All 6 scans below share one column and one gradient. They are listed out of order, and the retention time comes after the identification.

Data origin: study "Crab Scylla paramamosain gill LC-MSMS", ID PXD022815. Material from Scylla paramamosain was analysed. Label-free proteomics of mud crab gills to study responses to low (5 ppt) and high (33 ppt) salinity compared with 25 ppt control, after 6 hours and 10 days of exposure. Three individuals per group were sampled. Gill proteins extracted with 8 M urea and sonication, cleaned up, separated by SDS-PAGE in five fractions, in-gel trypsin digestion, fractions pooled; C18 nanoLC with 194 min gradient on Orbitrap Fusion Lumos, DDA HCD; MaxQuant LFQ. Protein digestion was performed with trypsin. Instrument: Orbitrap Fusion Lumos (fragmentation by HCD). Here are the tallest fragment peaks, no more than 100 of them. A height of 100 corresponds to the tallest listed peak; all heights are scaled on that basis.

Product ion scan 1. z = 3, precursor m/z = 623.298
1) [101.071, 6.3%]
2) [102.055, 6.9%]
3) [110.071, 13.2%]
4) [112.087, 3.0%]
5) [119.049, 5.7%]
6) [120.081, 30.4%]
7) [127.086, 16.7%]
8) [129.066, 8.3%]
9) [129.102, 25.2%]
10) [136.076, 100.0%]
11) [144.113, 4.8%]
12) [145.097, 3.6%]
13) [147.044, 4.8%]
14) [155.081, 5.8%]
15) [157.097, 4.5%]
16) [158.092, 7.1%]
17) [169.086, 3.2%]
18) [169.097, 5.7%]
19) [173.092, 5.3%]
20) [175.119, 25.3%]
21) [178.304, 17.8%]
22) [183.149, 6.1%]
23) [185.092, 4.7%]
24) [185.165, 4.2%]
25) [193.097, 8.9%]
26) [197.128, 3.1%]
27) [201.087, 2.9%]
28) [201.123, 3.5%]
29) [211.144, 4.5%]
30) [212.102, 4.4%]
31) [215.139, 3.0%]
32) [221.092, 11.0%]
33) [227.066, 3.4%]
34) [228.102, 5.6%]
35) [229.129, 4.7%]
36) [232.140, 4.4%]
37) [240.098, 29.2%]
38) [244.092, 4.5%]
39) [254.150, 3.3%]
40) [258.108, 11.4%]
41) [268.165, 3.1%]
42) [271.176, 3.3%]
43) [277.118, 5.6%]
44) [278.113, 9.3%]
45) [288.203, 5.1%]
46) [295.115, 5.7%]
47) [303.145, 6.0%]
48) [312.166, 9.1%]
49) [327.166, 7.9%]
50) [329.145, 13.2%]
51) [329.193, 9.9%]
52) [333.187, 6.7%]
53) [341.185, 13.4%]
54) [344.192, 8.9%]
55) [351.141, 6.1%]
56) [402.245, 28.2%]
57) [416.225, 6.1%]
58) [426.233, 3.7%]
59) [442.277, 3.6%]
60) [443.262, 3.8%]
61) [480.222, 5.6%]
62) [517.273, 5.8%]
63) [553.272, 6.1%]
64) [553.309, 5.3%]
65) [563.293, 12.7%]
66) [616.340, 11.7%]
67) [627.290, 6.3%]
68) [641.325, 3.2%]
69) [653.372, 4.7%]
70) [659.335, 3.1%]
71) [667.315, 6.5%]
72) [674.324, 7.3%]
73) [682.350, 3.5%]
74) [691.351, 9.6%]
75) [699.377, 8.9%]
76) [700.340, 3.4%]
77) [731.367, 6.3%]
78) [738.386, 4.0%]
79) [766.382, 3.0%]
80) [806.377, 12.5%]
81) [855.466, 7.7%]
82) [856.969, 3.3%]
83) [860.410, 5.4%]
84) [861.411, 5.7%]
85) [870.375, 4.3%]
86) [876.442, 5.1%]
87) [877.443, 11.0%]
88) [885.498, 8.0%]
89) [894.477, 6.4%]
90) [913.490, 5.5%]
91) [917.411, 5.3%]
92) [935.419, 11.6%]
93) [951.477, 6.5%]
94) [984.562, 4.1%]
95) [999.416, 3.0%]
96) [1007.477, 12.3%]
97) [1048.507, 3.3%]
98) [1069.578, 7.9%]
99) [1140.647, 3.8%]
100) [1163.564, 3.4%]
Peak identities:
mz,ion
120.081,F immonium
175.119,y1
563.293,y5-CH4SO
806.377,y7-CH4SO
935.419,y8-CH4SO
691.351,y6-CH4SO
344.192,b3
327.166,b3-NH3
158.092,y1-NH3
102.055,E immonium
333.187,y3
101.071,Q immonium
627.290,y5
416.225,y4-CH4SO
155.081,b2-H2O
480.222,y4
173.092,b2
232.140,y2
870.375,y7
443.262,b4
426.233,b4-NH3
145.097,a2
1048.507,y9-CH4SO
641.325,b6-H2O
659.335,b6
999.416,y8
112.087,R-NH3 immonium
Proposed sequence: TAK(carb)VESPLEDQFM(ox)TGR, probability 90%
Recorded at 40.0 min

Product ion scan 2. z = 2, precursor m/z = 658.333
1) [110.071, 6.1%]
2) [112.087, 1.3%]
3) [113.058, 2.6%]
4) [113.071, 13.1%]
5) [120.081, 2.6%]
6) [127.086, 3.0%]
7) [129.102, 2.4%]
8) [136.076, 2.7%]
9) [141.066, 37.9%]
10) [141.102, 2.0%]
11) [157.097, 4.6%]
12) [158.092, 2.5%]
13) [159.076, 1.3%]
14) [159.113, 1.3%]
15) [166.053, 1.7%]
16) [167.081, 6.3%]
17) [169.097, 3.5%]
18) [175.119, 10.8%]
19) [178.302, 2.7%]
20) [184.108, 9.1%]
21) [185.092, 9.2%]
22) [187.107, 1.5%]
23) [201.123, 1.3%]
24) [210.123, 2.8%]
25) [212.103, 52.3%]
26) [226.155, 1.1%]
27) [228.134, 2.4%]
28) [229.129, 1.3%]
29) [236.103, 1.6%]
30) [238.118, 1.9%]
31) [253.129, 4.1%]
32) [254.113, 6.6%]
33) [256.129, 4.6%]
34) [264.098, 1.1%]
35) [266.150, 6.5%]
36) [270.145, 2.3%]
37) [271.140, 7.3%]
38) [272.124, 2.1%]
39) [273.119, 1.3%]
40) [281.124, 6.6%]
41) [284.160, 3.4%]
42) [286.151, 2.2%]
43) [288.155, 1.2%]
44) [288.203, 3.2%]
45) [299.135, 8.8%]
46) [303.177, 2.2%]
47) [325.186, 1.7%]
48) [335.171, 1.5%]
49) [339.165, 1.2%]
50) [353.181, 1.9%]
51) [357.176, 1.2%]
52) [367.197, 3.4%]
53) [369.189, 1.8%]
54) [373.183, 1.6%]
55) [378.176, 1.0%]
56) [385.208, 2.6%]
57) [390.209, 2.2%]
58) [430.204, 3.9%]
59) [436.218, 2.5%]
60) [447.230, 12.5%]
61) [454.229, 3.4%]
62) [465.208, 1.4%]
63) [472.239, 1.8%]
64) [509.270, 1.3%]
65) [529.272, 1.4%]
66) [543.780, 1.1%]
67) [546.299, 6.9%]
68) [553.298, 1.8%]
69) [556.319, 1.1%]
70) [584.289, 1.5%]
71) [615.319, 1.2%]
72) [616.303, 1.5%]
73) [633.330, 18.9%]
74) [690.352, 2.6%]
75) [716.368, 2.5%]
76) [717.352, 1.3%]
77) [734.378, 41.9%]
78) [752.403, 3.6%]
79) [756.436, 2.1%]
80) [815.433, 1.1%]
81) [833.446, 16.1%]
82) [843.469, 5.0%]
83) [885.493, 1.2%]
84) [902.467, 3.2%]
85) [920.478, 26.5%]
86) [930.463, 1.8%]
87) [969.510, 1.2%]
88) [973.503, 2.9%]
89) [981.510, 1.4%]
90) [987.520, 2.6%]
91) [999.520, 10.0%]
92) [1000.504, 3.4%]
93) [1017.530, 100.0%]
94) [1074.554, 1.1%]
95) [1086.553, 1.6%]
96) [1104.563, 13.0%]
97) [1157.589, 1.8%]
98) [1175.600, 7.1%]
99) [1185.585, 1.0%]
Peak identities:
mz,ion
1017.530,y11
212.103,b2
734.378,y8
141.066,b1
920.478,y10
633.330,y7
833.446,y9
113.071,a1
1104.563,y12
447.230,y5
175.119,y1
999.520,y11-H2O
185.092,int SP
184.108,a2
299.135,b3
271.140,a3
1175.600,y13
546.299,y6
281.124,b3-H2O
254.113,int SPS-H2O
266.150,int PSV-H2O
167.081,int SP-H2O
256.129,int ASP
157.097,int VG
430.204,y5-NH3
169.097,int SV-H2O
1000.504,y11-NH3
284.160,int PSV
902.467,y10-H2O
385.208,int PSVT
158.092,y1-NH3
716.368,y8-H2O
129.102,int VG-CO
270.145,int SVT-H2O
390.209,y4
303.177,y3
286.151,y3-NH3
272.124,int SPS
238.118,int ASP-H2O
1157.589,y13-H2O
472.239,int PSVTS
1086.553,y12-H2O
373.183,y4-NH3
187.107,int SV
616.303,y7-NH3
529.272,y6-NH3
465.208,b5-H2O
159.113,int SV-CO
159.076,int AS
201.123,int VT
112.087,R-NH3 immonium
509.270,y11^2+
229.129,y2-NH3
717.352,y8-NH3
273.119,int GSGA
615.319,y7-H2O
288.155,int SVT
543.780,y12-H2O^2+
815.433,y9-H2O
378.176,b4-H2O
Proposed sequence: (carb)-PASPSVTSVGSGAR, probability 85%; else other, probability 15%
Recorded at 30.4 min

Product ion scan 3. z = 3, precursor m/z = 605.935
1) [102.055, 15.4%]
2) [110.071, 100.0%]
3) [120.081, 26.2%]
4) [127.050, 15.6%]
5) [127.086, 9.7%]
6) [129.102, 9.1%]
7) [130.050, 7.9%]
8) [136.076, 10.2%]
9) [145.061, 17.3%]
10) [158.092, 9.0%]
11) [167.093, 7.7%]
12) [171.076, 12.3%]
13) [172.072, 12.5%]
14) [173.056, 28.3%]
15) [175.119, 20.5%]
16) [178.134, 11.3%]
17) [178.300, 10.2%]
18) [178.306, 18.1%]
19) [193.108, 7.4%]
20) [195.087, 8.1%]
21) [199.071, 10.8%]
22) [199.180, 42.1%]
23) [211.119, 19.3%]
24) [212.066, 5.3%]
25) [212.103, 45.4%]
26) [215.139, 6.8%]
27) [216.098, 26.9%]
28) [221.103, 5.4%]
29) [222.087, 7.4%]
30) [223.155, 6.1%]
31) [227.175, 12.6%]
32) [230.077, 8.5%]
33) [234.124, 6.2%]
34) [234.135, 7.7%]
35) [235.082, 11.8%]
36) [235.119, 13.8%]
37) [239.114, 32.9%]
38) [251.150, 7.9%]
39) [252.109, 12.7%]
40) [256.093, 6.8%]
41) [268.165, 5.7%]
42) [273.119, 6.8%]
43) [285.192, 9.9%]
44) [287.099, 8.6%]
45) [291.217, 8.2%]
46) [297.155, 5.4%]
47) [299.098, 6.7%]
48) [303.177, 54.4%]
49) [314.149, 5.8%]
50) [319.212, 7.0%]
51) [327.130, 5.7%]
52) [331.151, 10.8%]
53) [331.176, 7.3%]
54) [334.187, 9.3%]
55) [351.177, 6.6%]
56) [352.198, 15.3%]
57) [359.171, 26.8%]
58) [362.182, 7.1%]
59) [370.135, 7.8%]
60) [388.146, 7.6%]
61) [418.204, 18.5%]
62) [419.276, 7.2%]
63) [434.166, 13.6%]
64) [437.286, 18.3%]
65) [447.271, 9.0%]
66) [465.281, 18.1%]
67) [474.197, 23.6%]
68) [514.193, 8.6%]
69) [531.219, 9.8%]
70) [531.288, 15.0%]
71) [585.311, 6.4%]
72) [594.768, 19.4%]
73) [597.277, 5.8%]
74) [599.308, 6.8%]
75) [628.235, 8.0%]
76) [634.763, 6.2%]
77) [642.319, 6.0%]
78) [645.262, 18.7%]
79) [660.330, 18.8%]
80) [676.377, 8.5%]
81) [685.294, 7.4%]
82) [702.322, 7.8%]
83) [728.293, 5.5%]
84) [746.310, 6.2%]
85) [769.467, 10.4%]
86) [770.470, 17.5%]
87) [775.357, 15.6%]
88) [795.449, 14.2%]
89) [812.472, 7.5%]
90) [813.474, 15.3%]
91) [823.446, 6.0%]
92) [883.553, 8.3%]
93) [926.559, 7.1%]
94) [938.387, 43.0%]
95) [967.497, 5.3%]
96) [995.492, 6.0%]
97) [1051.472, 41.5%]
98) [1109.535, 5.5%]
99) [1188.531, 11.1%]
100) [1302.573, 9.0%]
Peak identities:
mz,ion
110.071,H immonium
303.177,y3
938.387,y8
1051.472,y9
173.056,b2
175.119,y1
594.768,y10^2+
660.330,y6
418.204,y4
145.061,a2
775.357,y7
102.055,E immonium
531.288,y5
1188.531,y10
1302.573,y11
158.092,y1-NH3
230.077,b3
351.177,int VNH
642.319,y6-H2O
212.066,b3-H2O
Proposed sequence: DGGNAVNHLM(diox)DELDAGR, probability 90%
Recorded at 39.0 min

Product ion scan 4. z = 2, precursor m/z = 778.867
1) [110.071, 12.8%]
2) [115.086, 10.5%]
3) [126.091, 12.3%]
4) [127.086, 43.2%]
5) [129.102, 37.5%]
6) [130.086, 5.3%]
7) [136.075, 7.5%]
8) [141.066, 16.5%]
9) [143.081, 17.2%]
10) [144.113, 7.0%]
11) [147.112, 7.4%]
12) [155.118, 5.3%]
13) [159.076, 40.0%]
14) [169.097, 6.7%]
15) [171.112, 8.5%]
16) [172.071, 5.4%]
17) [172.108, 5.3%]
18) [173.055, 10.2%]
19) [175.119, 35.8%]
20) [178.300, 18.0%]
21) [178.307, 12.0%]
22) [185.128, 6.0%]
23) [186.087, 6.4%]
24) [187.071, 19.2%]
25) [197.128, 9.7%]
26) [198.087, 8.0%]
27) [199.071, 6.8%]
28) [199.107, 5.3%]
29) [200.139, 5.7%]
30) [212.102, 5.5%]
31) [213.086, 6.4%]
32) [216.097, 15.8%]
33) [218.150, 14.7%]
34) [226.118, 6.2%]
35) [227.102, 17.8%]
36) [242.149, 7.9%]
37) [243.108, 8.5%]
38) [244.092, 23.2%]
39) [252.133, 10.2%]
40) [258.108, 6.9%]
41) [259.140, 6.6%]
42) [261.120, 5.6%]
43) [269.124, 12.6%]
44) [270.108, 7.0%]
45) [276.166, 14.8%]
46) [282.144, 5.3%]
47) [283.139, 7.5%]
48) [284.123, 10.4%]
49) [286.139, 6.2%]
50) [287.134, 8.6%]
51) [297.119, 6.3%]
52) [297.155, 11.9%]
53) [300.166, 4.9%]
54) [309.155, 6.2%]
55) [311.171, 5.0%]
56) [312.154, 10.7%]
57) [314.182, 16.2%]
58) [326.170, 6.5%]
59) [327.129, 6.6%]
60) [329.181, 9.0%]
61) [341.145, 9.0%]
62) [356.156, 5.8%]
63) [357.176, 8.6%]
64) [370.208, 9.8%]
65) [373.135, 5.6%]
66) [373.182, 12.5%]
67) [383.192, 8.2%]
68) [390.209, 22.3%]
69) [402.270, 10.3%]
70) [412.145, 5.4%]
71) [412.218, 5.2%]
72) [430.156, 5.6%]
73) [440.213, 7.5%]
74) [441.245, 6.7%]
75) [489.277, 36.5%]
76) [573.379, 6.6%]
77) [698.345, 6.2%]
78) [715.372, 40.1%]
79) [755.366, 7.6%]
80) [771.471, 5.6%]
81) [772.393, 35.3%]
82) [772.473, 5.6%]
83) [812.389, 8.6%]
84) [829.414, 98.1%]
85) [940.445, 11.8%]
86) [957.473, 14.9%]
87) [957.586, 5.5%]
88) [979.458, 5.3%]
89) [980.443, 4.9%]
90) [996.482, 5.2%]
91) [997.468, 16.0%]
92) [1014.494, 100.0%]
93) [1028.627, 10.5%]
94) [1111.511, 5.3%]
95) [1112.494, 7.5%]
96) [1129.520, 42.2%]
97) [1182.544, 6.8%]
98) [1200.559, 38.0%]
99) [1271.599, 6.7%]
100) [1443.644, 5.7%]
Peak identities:
mz,ion
1014.494,y10
829.414,y8
1129.520,y11
715.372,y6
159.076,int N(deam)A-CO
1200.559,y12
489.277,y4
175.119,y1
772.393,y7
244.092,int GN(deam)A
390.209,y3
187.071,int N(deam)A
227.102,int PE
143.081,int AA
997.468,y10-NH3
216.097,int NT
957.473,y9
276.166,y2
373.182,y3-NH3
940.445,y9-NH3
115.086,int AA-CO
284.123,int GPE
173.055,int GN(deam)
329.181,a4
341.145,int GGPE
357.176,b4
812.389,y8-NH3
171.112,b2
243.108,int GQG
383.192,int GPEV
198.087,int NT-H2O
755.366,y7-NH3
440.213,int PEVN
1112.494,y11-NH3
258.108,int N(deam)AA
1182.544,y12-H2O
1271.599,y13
259.140,y2-NH3
326.170,int PEV
186.087,int GQ
698.345,y6-NH3
286.139,b3
1443.644,y15
373.135,int N(deam)AAD
212.102,int GGP
199.107,int PE-CO
1111.511,y11-H2O
996.482,y10-H2O
Proposed sequence: LGN(deam)AADGQGGPEVNTR, probability 99%
Recorded at 20.3 min

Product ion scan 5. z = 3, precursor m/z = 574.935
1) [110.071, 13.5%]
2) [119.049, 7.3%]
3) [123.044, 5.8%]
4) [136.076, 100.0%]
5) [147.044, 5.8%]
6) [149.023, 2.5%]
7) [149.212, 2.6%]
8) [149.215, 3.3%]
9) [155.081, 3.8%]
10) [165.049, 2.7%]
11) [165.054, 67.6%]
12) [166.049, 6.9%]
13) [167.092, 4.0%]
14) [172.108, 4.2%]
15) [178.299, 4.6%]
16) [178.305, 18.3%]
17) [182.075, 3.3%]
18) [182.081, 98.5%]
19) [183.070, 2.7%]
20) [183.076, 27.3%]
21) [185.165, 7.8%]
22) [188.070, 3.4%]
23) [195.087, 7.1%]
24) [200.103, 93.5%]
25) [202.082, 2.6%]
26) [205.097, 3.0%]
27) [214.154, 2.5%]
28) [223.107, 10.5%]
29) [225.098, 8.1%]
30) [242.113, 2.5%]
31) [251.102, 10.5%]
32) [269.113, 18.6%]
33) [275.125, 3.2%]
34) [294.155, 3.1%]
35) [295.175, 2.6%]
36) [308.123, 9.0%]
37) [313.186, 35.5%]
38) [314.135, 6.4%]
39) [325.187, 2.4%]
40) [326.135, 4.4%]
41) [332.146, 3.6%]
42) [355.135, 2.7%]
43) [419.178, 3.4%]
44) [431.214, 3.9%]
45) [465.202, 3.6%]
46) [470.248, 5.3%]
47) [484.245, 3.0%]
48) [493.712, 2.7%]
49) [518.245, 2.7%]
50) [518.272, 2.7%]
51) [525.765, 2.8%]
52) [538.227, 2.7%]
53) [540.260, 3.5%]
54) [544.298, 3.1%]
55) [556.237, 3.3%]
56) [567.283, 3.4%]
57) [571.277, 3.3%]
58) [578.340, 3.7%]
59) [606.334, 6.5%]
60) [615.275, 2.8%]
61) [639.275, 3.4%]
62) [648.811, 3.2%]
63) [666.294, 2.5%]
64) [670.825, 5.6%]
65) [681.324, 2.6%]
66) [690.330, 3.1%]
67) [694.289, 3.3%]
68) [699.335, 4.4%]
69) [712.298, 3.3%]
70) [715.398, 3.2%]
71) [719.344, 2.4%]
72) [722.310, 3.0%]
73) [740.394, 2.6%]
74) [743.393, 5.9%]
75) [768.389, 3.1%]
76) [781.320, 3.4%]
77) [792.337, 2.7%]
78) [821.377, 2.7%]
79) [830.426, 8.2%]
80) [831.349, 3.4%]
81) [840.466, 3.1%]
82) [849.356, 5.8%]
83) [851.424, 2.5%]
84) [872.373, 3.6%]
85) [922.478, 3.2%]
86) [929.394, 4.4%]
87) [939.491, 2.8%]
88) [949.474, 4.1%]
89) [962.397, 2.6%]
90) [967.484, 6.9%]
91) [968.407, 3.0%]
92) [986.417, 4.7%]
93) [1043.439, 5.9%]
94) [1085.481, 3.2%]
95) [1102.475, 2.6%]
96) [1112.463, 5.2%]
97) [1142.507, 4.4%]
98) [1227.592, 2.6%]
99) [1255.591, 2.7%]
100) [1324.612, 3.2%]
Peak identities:
mz,ion
136.076,Y immonium
182.081,y1
200.103,b2
313.186,b3
183.076,b2-NH3
269.113,y2
110.071,H immonium
251.102,y2-H2O
308.123,y3-H2O
830.426,b8
225.098,int HS
195.087,int GH
967.484,b9
606.334,b6
743.393,b7
670.825,b14^2+
699.335,b15^2+
326.135,y3
172.108,a2
949.474,b9-H2O
167.092,int GH-CO
431.214,int VGHH
578.340,a6
332.146,int GHH
419.178,int GHHS
275.125,int HH
715.398,a7
294.155,int VGH
690.330,b15-H2O^2+
484.245,b9^2+
939.491,a9
525.765,b10-H2O^2+
295.175,b3-H2O
962.397,y11-H2O
202.082,int GGS
Proposed sequence: AQLVGHHSHTTGGGGGSY, probability 99%
Recorded at 13.5 min

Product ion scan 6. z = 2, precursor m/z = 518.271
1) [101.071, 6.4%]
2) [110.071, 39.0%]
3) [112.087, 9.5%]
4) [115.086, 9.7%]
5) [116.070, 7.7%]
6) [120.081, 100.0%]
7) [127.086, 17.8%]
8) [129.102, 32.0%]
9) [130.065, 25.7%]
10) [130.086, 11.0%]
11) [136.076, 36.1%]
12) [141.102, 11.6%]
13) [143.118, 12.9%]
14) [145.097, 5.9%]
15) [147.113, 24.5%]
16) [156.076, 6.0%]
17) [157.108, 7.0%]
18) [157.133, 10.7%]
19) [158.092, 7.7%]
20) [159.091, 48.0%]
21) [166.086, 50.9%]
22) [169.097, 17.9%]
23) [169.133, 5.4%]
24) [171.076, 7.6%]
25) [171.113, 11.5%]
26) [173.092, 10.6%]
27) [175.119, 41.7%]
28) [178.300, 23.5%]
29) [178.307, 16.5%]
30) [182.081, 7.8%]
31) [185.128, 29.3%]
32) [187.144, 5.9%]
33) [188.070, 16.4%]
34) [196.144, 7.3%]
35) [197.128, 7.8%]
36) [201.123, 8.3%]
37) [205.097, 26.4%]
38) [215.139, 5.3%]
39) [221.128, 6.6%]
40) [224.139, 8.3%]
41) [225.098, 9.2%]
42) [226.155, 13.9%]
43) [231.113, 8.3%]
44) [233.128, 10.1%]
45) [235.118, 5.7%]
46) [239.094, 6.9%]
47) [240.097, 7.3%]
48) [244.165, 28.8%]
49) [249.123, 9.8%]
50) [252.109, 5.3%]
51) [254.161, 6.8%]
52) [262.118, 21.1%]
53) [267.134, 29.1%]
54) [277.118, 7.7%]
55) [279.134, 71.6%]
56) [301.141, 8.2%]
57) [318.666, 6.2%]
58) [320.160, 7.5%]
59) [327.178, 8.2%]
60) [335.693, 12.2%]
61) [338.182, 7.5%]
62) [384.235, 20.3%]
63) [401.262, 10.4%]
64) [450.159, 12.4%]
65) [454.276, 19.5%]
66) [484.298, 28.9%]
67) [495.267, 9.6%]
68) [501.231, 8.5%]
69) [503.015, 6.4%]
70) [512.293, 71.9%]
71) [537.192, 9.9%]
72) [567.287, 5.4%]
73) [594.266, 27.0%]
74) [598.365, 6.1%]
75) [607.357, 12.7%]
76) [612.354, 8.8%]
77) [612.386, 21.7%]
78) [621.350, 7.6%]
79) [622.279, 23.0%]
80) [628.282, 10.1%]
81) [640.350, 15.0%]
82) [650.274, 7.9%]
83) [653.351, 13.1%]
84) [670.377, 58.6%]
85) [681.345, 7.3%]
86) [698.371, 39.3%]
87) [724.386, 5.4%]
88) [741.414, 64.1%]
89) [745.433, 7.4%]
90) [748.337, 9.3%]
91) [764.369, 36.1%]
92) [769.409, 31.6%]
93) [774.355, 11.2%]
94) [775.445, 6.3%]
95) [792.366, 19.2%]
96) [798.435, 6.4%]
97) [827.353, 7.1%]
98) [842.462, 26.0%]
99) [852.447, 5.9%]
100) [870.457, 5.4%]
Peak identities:
mz,ion
120.081,F immonium
512.293,b4
741.414,a6
670.377,a5
166.086,y1
159.091,W immonium
698.371,b5
769.409,b6
267.134,y2
484.298,a4
842.462,a7
384.235,b3
249.123,y2-H2O
495.267,b4-NH3
112.087,R-NH3 immonium
320.160,y3-H2O
681.345,b5-NH3
101.071,Q immonium
852.447,b7-H2O
870.457,b7
Proposed sequence: RVQQWATF, probability 98%
Recorded at 32.9 min